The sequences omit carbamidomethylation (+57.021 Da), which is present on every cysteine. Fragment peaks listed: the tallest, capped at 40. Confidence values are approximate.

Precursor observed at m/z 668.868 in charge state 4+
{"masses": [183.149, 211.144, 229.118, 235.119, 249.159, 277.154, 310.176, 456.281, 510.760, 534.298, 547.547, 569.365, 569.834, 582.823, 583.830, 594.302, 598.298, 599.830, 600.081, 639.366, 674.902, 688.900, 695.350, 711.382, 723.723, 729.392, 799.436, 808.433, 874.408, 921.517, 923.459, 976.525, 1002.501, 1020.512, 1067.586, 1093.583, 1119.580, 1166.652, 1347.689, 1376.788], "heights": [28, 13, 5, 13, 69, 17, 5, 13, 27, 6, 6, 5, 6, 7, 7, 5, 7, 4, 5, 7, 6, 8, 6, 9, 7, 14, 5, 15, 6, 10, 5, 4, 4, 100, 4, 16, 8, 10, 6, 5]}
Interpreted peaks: 1020.512 (y8), 249.159 (a2), 183.149 (internal PL-28), 510.760 (y8^2), 277.154 (b2), 1093.583 (y18^2), 808.433 (y6), 729.392 (y18^3), 456.281 (internal VIKD), 211.144 (internal PL), 235.119 (internal PH), 711.382 (internal PHTYVI), 1119.580 (y9), 598.298 (internal PHTYV), 695.350 (y5), 1347.689 (y11), 600.081 (y20^4 M+1), 799.436 (y20^3), 923.459 (y7), 229.118 (internal DL), 594.302 (y4), 310.176 (y2), 976.525 (y16^2), 599.830 (y20^4), 1002.501 (y8-18)
Best hit: IYPLPHTYVIKDLVPDLTHFYK (firm, 99%)
Modified residues: none
Formula: C131H194N28O32
Theoretical neutral mass: 2671.4414 Da
Backbone bonds with an ion: 11 of 21
Source protein: Succinate dehydrogenase [ubiquinone] iron-sulfur subunit, mitochondrial (CTHT_0054850, G0SBU7)
Position in protein: 143-164
Measured neutral mass: 2671.443 Da
Order not shown by the fragments: I1-Y2, P3-L4, P5-H6, T7-K11, D12-L13, H19-F20, Y21-K22

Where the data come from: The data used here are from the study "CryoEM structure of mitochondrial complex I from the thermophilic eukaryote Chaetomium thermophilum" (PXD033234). Derived from Thermochaetoides thermophila. Sample details: material: purified mitochondrial complex I. Enzyme used for proteolysis: trypsin. Instrument: Orbitrap Fusion Lumos; fragmentation: HCD.